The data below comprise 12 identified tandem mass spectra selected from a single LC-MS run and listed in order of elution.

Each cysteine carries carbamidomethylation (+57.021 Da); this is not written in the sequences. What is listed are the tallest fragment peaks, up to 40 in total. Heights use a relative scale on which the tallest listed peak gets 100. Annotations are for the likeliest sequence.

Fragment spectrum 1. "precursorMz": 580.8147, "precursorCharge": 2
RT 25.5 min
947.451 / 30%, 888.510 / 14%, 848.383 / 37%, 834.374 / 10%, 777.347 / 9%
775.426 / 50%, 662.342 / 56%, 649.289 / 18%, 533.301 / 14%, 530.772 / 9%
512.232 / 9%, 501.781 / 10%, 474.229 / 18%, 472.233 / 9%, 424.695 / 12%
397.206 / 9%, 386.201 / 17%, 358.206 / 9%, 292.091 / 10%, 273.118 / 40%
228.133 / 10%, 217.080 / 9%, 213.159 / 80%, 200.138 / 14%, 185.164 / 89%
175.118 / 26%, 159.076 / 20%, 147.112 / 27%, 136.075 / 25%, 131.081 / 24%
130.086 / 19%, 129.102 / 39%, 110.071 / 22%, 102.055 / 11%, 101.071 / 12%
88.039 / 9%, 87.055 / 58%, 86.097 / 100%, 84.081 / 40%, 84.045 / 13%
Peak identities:
mz,ion
175.118,y1 +R
533.301,y4 +ETK
662.342,y5 +E
775.426,y6 +I
888.510,y7 +L
501.781,y8^2 +N
159.076,b2 +SA
273.118,b3 +N
386.201,b4 +L
131.081,a2
358.206,a4
84.045,E-18 immonium
84.081,K-17 immonium
86.097,L/I immonium
87.055,N immonium
102.055,E immonium
Proposed sequence: SANLIEETKR (probable)
PTMs: none
Bond coverage: 6 of 9
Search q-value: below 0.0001
Source protein: Talin 1 (TLN1, A0A671YKR0)
Neutral mass: 1159.615 Da
Likely interfering peptide: VLVAQHDSYK/2 at m/z 580.31, with y1 147.112, b2 213.159, y3 397.206, y4 512.232, y5 649.289, y6 777.347, y7 848.383, y8 947.451

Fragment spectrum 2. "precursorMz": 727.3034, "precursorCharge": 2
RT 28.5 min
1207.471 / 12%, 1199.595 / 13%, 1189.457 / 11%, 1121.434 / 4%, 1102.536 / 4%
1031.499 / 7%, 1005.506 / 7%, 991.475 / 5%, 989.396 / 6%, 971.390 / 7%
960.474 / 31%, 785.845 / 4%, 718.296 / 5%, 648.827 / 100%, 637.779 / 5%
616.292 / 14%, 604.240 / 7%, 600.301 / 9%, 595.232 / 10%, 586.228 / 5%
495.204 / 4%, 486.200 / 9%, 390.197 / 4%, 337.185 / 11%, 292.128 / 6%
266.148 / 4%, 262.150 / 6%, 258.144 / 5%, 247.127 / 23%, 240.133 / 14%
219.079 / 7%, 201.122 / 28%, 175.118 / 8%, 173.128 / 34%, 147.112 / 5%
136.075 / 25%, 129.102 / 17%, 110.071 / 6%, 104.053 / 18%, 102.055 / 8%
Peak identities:
mz,ion
247.127,y2 +LD
258.144,b2 +EK
989.396,b8
495.204,b8^2
1207.471,b10 +MS
604.240,b10^2
240.133,b2-18
971.390,b8-18
486.200,b8-18^2
1189.457,b10-18
595.232,b10-18^2
102.055,a1
718.296,precursor-18^2
104.053,M immonium
Proposed sequence: EKKEDDEDMSLD (probable)
PTMs: none
Bond coverage: 3 of 11
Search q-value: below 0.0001
Source protein: ADRM1 26S proteasome ubiquitin receptor (ADRM1, A0A671Z1G5)
Neutral mass: 1452.592 Da

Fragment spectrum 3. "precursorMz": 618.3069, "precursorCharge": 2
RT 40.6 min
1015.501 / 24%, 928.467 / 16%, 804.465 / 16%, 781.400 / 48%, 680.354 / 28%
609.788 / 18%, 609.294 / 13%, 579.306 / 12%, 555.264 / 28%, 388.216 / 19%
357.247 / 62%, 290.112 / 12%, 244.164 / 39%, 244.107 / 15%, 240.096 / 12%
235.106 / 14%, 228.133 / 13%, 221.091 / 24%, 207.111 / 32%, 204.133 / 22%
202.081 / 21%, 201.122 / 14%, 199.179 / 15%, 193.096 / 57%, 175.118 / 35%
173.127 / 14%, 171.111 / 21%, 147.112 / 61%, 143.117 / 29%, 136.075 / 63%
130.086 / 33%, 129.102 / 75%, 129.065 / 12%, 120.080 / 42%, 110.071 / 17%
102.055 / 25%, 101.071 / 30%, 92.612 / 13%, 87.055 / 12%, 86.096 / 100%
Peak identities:
mz,ion
147.112,y1 +K
204.133,y2 +G
388.216,y4 +PS
804.465,y7 +FRL
202.081,b2 +SN
129.102,y1-18
130.086,y1-17
609.294,precursor-18^2
609.788,precursor-17^2
86.096,L/I immonium
87.055,N immonium
120.080,F immonium
Proposed sequence: SNDDFRLPSGK (confident)
PTMs: none
Bond coverage: 5 of 10
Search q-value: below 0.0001
Source protein: Fc gamma binding protein (FCGBP, A0A671TVG4)
Neutral mass: 1234.599 Da

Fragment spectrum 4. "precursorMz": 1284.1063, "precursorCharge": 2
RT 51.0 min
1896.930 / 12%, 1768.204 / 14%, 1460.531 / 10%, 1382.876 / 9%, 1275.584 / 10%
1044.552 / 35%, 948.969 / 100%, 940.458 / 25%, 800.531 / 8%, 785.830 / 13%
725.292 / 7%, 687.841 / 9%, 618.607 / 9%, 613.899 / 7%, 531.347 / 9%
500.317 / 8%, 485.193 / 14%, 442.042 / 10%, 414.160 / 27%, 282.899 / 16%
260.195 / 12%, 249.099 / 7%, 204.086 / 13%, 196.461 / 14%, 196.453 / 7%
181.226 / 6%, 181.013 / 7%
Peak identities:
mz,ion
260.195,y2 +IK
531.347,y5 +GTI
1044.552,y10
1896.930,y18
948.969,y18^2
414.160,b4
485.193,b5 +A
940.458,y18-17^2
1275.584,precursor-17^2
Proposed sequence: (ac)-ADQGAADPGNNNNNKPEASEGTIIK (probable)
PTMs: acetylation on the N-terminus
Bond coverage: 6 of 24
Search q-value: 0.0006
Source protein: Ubiquilin-4 (UBQLN4, A0A671V679)
Neutral mass: 2566.198 Da

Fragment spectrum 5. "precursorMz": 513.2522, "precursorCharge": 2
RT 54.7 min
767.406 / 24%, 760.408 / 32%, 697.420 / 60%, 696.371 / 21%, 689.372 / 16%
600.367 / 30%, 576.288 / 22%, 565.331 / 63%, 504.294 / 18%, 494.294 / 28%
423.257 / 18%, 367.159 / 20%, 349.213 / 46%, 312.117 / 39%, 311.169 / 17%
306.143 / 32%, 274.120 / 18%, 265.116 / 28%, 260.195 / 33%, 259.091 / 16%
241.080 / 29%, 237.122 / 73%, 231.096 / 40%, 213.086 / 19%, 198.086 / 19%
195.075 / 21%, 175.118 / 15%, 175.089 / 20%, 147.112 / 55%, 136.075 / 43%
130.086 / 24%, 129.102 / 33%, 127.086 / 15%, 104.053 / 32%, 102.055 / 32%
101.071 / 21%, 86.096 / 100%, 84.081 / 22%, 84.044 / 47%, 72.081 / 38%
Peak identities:
mz,ion
147.112,y1 +K
260.195,y2 +I
423.257,y3 +Y
494.294,y4 +A
565.331,y5 +A
696.371,y6 +M
767.406,y7 +A
259.091,b2 +EE
129.102,y1-18
130.086,y1-17
241.080,b2-18
312.117,b3-18
102.055,a1
231.096,a2
274.120,int AMA
306.143,int AAY
84.044,E-18 immonium
84.081,K-17 immonium
86.096,L/I immonium
104.053,M immonium
136.075,Y immonium
Proposed sequence: EEAMAAYIK (confident)
PTMs: none
Bond coverage: 7 of 8
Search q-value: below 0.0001
Source protein: Diazepam binding inhibitor, acyl-CoA binding protein (LOC115576979, A0A671YYQ8)
Neutral mass: 1024.490 Da

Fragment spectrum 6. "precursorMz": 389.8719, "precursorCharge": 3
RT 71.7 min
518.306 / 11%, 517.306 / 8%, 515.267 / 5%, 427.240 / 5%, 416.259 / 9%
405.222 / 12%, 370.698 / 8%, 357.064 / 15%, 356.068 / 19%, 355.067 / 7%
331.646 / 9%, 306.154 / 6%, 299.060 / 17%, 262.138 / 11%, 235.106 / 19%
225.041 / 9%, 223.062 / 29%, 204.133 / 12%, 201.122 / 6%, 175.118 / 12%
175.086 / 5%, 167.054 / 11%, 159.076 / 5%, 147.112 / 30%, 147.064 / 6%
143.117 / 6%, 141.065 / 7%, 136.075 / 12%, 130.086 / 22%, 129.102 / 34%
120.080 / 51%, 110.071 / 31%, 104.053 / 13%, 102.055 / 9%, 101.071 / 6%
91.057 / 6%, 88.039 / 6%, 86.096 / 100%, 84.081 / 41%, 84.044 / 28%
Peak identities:
mz,ion
147.112,y1 +K
262.138,y2 +D
370.698,y6^2
427.240,y7^2 +L
129.102,y1-18
130.086,y1-17
331.646,b6-18^2
101.071,a1
84.044,E-18 immonium
84.081,K-17 immonium
86.096,L/I immonium
88.039,D immonium
102.055,E immonium
110.071,H immonium
Proposed sequence: QGELHDLLDK (probable)
PTMs: none
Bond coverage: 4 of 9
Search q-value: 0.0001
Source protein: MYB binding protein (P160) 1a (MYBBP1A, A0A671TT56)
Neutral mass: 1166.594 Da

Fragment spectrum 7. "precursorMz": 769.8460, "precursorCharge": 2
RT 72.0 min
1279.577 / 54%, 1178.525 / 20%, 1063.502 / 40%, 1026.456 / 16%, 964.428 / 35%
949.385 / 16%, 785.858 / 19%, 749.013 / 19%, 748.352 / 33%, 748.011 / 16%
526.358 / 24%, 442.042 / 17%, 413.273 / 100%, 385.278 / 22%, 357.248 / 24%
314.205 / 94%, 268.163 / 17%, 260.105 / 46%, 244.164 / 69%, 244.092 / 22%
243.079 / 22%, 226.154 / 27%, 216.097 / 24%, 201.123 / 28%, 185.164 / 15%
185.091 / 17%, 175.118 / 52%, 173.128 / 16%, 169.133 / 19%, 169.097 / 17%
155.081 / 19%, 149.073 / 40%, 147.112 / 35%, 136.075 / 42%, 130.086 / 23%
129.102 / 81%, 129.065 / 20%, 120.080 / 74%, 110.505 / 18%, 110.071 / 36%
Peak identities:
mz,ion
175.118,y1 +R
748.352,y6
964.428,y8 +TD
1063.502,y9 +V
1178.525,y10 +D
1279.577,y11 +T
260.105,b2 +MQ
243.079,b2-17
Proposed sequence: MQTDVTDEEMALR (confident)
PTMs: none
Bond coverage: 6 of 12
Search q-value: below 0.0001
Source protein: M-phase phosphoprotein 6 (mphosph6, A0A671TJ16)
Neutral mass: 1537.677 Da

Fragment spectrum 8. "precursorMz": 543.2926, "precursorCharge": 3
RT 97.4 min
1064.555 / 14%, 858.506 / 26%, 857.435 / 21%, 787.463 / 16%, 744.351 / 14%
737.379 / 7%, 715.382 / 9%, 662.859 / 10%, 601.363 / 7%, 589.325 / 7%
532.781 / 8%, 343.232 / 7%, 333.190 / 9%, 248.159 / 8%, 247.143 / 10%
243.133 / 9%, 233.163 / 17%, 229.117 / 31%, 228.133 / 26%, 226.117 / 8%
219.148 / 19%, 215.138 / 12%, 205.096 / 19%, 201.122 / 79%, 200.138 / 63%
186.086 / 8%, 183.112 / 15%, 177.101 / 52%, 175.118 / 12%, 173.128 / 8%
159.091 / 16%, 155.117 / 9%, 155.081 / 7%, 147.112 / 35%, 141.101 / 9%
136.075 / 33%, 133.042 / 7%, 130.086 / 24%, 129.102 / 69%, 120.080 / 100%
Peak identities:
mz,ion
147.112,y1 +K
343.232,y3 +PV
1064.555,y9
532.781,y9^2
589.325,y10^2 +I
662.859,y11^2 +F
205.096,b2 +GF
129.102,y1-18
130.086,y1-17
177.101,a2
120.080,F immonium
136.075,Y immonium
Proposed sequence: GFVFITYKEEAPVK (probable)
PTMs: none
Bond coverage: 6 of 13
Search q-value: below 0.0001
Source protein: Heterogeneous nuclear ribonucleoprotein A/B (HNRNPAB, A0A671VDB1)
Neutral mass: 1626.856 Da

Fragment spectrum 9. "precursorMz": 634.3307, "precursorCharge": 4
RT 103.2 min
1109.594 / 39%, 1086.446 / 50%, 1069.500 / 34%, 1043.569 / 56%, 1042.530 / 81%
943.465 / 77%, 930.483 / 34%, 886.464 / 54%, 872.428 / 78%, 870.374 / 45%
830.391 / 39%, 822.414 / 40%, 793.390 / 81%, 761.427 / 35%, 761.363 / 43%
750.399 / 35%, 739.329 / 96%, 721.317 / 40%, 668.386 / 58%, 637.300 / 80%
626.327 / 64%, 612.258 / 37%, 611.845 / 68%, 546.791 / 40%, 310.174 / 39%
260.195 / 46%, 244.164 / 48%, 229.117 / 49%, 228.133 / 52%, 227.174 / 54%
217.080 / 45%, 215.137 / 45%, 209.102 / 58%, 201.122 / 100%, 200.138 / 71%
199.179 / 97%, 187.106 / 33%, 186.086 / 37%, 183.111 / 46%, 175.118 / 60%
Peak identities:
mz,ion
260.195,y2 +IK
1109.594,y10
611.845,y11^2 +I
668.386,y12^2 +I
209.102,b2 +AH
739.329,b7
870.374,b8 +M
1086.446,b10 +TD
215.137,y4-17^2
546.791,y10-17^2
721.317,b7-18
Proposed sequence: AHVNTSEMTDIIIQQNHVGSVIK (probable)
PTMs: none
Bond coverage: 8 of 22
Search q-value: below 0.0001
Source protein: Protein BCCIP homolog (BCCIP, A0A671Y4L9)
Neutral mass: 2533.294 Da

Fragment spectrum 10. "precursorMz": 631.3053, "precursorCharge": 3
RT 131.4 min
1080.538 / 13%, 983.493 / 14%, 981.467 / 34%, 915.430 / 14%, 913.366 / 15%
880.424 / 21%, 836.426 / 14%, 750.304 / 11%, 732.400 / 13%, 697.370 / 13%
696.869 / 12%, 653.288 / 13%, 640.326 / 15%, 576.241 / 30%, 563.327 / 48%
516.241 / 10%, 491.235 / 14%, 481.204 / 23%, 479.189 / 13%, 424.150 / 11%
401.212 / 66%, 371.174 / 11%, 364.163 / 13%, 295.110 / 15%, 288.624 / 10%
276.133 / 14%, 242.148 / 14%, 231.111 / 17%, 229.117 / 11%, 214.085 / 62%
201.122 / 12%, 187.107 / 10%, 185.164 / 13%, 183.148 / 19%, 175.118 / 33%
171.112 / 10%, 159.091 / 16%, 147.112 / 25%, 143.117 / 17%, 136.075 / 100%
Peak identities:
mz,ion
175.118,y1 +R
401.212,y3 +PE
516.241,y4 +D
653.288,y5 +H
880.424,y8 +GGL
981.467,y9 +T
491.235,y9^2
1080.538,y10 +V
295.110,b2 +FM(ox)
424.150,b3 +E
231.111,b2-64
479.189,int HDPE
Proposed sequence: FM(ox)EFQLVTGGLHDPER (confident)
PTMs: oxidation on M2
Bond coverage: 9 of 15
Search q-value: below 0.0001
Source protein: Desmoplakin b (LOC115591463, A0A671W225)
Neutral mass: 1890.894 Da

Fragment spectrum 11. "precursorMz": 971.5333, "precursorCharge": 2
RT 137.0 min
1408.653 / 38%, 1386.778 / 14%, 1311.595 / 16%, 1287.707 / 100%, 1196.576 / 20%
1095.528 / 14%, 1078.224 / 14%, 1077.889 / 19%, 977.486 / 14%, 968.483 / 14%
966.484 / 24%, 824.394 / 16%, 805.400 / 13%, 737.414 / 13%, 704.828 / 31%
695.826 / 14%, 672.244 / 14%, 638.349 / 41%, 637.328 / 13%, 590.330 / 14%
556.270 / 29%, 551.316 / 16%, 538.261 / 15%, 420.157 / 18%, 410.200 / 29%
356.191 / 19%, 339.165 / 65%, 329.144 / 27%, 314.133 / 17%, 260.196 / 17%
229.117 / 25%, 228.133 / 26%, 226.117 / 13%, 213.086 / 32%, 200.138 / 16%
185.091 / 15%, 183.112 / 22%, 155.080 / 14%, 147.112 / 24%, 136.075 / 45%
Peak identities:
mz,ion
147.112,y1 +K
590.330,y5
1287.707,y12
1386.778,y13 +V
228.133,b2 +QV
356.191,b3 +Q
556.270,b5 +AE
339.165,b3-17
410.200,b4-17
538.261,b5-18
637.328,b6-18
200.138,a2
329.144,int QAE
Proposed sequence: QVQAEVPGSPIFVMQLAK (probable)
PTMs: none
Bond coverage: 6 of 17
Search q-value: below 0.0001
Neutral mass: 1941.052 Da

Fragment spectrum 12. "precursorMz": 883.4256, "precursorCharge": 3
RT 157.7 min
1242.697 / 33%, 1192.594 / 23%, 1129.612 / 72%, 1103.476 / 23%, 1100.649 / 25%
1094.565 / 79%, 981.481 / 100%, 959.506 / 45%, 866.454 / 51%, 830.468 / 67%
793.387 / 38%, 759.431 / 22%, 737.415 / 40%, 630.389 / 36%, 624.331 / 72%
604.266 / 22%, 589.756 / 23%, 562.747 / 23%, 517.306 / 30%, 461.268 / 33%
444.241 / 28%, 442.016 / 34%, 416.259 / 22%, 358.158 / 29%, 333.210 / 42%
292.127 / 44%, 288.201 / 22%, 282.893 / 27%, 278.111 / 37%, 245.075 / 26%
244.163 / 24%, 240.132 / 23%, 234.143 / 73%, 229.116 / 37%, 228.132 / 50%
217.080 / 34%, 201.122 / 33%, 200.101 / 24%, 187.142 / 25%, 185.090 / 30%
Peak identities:
mz,ion
234.143,y2 +SK
333.210,y3 +V
461.268,y4 +Q
624.331,y5 +Y
737.415,y6 +L
866.454,y7 +E
981.481,y8 +D
1094.565,y9 +L
793.387,b7
444.241,y4-17
240.132,b3-18
358.158,int LDE
Proposed sequence: ASVQM(ox)FIDDTTSEILDELYQVSK (probable)
PTMs: oxidation on M5
Bond coverage: 9 of 22
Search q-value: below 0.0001
Source protein: Tumor necrosis factor, alpha-induced protein 8-like 2b (TNFAIP8L2, A0A671VGQ1)
Neutral mass: 2647.255 Da

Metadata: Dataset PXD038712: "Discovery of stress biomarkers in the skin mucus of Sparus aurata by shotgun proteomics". The material is from Sparus aurata. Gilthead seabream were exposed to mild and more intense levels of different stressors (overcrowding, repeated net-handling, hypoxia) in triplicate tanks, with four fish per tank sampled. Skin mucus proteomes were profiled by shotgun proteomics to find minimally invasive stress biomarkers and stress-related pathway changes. Sample details: material: skin mucus; treatment: hypoxia. Enzymatic digestion was performed using trypsin. The mass spectrometer was Q Exactive.